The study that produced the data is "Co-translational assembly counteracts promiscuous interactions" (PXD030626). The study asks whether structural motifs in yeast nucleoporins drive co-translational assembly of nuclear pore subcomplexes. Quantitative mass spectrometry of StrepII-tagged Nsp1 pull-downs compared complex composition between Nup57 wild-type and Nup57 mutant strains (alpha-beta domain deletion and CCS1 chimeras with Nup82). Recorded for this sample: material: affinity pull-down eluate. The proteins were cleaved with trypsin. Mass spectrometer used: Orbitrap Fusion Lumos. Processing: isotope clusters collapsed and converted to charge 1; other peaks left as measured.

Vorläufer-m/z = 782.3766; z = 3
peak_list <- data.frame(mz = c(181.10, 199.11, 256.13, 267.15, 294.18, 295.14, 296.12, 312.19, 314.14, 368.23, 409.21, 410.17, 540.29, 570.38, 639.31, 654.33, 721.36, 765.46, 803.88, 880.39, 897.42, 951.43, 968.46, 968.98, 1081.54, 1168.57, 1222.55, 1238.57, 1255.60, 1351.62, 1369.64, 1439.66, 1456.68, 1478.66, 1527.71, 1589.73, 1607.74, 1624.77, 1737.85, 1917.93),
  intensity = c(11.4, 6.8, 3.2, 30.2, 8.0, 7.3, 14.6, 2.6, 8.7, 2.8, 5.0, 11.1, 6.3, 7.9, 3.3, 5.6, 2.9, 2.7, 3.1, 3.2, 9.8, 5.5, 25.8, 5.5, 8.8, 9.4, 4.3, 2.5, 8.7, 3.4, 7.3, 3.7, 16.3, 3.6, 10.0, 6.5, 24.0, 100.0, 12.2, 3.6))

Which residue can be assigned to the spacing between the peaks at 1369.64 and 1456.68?
The residue matching the gap of 87.04 is serine (S), residue mass 87.03.

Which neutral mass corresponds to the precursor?
2344.108 Da, from (m/z − 1.00728) × 3.

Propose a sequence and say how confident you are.
FFDPTLPASNSSIANENHQQK
Estimated probability: 99%
Other candidates: none

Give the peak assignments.
181.10 = int. PT-H2O; 199.11 = int. PT; 256.13 = int. PAS; 267.15 = a2; 294.18 = int. PTL-H2O; 295.14 = b2; 296.12 = int. DPT-H2O; 312.19 = int. PTL; 314.14 = int. DPT; 410.17 = b3; 540.29 = y4; 654.33 = y5; 721.36 = b6; 803.88 = y15-H2O 2+; 880.39 = y7-NH3; 897.42 = y7; 951.43 = y8-NH3; 968.46 = y8; 1081.54 = y9; 1168.57 = y10; 1238.57 = y11-NH3; 1255.60 = y11; 1369.64 = y12; 1439.66 = y13-NH3; 1456.68 = y13; 1527.71 = y14; 1607.74 = y15-NH3; 1624.77 = y15; 1737.85 = y16; 1917.93 = y18-H2O